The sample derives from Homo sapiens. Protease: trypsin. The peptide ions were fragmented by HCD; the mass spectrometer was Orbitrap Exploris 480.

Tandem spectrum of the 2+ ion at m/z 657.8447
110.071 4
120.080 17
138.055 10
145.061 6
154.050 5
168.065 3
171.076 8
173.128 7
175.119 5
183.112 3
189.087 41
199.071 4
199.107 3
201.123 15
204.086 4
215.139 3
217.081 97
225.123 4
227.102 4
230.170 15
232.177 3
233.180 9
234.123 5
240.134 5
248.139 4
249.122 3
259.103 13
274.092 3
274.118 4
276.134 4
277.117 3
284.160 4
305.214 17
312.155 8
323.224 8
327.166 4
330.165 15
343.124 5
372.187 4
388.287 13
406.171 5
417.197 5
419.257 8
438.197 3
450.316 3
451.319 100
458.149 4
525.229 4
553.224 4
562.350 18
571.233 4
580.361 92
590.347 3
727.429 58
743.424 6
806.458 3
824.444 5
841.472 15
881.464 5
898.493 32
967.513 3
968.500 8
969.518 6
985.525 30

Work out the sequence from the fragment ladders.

The neutral mass of the precursor (m/z 657.8447, 2+) is 1313.675 Da.

Reading the y ions from the C-terminus, with water plus a proton (19.018) as the start:
y1 451.319: +432.301 = K(+304.21)
y2 580.361: +129.042 = E
y3 727.429: +147.068 = F
y4 841.472: +114.043 = N
y5 898.493: +57.021 = G
y6 985.525: +87.032 = S
Last y ion to MH+: 329.16 = a gap of unknown composition

b-ion ladder, read starting at the N-terminus, from a single proton (1.007):
b2 217.081: +216.074 = maybe D + T, or E + S; order not shown
b3 330.165: +113.084 = L/I
b4 417.197: +87.032 = S

That gives [gap 216.074]LSGNFEK(+304.21); these steps do not settle the rest. Read L as L or I.

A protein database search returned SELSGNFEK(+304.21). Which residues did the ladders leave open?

216.074: SE, 216.075 by calculation
The peptide's calculated mass is 1313.679 Da.

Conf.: 99%
Interpreted peaks:
120.080 → imm. F
145.061 → int. SG
173.128 → int. LS-CO
183.112 → int. LS-H2O
189.087 → a2
199.071 → b2-H2O
201.123 → int. LS
217.081 → b2
249.122 → int. FE-CO
259.103 → int. SGN
277.117 → int. FE
305.214 → whole tag
312.155 → b3-H2O
330.165 → b3
372.187 → int. LSGN
406.171 → int. SGNF
417.197 → b4
451.319 → y1
562.350 → y2-H2O
571.233 → b6-NH3
580.361 → y2
727.429 → y3
824.444 → y4-NH3
841.472 → y4
881.464 → y5-NH3
898.493 → y5
967.513 → y6-H2O
968.500 → y6-NH3
985.525 → y6